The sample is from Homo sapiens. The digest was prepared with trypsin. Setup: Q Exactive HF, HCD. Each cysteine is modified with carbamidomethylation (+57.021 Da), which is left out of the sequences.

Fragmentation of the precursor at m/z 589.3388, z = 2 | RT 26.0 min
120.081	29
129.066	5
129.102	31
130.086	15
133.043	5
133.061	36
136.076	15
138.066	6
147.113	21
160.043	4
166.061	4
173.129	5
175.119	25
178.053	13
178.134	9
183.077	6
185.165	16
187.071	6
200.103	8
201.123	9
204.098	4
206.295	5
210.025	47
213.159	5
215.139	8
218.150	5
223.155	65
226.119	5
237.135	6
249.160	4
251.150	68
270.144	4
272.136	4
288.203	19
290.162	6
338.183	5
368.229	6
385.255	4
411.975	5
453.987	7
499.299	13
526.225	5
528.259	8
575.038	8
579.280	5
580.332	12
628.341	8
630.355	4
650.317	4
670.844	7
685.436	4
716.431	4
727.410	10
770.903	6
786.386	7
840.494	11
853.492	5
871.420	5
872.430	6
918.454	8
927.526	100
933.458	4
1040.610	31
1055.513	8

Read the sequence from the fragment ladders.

The 2+ precursor ion, m/z 589.3388, has neutral mass 1176.663 Da.

Reading the y ions from the C-terminus, with water plus a proton (19.018) as the start:
y1 175.119: +156.101 = R
y2 288.203: +113.084 = L/I
y3 385.255: +97.052 = P
y4 499.299: +114.044 = N
y5 628.341: +129.042 = E
y6 727.410: +99.069 = V
y7 840.494: +113.084 = L/I
y8 927.526: +87.032 = S
y9 1040.610: +113.084 = L/I
Spacing between the final y ion and MH+: 137.06 = H

b series from the N-terminal end, starting value H+ (1.007):
b2 251.150: +250.143 = tentatively H + L/I, order unknown
b3 338.183: +87.033 = S

The peptide comes out as HLSLVENPLR, calculated mass 1176.662 Da. Telling L from I takes more than these masses.

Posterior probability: 99%
Annotated peaks: internal LS-CO (173.13); y1 (175.12); internal LV-CO (185.17); internal LS (201.12); internal LV (213.16); a2 (223.16); b2 (251.15); y2 (288.20); b3 (338.18); y3-NH3 (368.23); y3 (385.26); y4 (499.30); p-H2O++ (580.33); y5 (628.34); y6 (727.41); y7 (840.49); y8 (927.53); y9 (1040.61)